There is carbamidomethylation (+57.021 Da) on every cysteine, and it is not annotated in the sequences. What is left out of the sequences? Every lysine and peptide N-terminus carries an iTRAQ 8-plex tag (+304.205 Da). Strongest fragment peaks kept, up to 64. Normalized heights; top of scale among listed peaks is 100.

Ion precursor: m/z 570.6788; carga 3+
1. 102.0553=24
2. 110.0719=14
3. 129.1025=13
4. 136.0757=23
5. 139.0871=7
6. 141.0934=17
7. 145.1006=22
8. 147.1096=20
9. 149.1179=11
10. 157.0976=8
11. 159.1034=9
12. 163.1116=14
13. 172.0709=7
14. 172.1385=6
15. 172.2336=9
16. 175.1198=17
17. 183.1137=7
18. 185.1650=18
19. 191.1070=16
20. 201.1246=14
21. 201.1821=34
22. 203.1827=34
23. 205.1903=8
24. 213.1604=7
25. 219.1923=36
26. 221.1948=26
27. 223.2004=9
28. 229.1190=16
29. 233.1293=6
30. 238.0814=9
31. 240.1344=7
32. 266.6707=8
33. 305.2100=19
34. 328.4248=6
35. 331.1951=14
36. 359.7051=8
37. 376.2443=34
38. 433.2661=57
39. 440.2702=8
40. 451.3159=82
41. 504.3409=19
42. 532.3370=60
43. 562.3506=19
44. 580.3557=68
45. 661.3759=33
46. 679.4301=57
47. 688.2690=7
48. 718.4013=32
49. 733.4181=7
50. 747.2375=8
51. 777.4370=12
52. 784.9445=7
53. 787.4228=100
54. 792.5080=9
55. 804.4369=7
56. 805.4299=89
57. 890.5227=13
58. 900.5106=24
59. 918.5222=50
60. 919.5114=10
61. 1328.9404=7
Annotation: imm. E = 102.06; internal GV-CO = 129.10; internal GV = 157.10; internal IV-CO = 185.17; internal IV = 213.16; internal VE = 229.12; intact tag = 305.21; b1 = 376.24; b2 = 433.27; y1 = 451.32; a3 = 504.34; b3 = 532.34; y2-H2O = 562.35; y2 = 580.36; b4 = 661.38; y3 = 679.43; b5 = 718.40; a6 = 777.44; b6-H2O = 787.42; y4 = 792.51; b6 = 805.43; a7 = 890.52; b7-H2O = 900.51; b7 = 918.52
Suggested sequence: AGVEGSLIVEK - very high
Observed mass: 1709.015 Da

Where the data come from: Organism(s): Capra hircus. Cleaved with trypsin. Instrument | Q Exactive HF.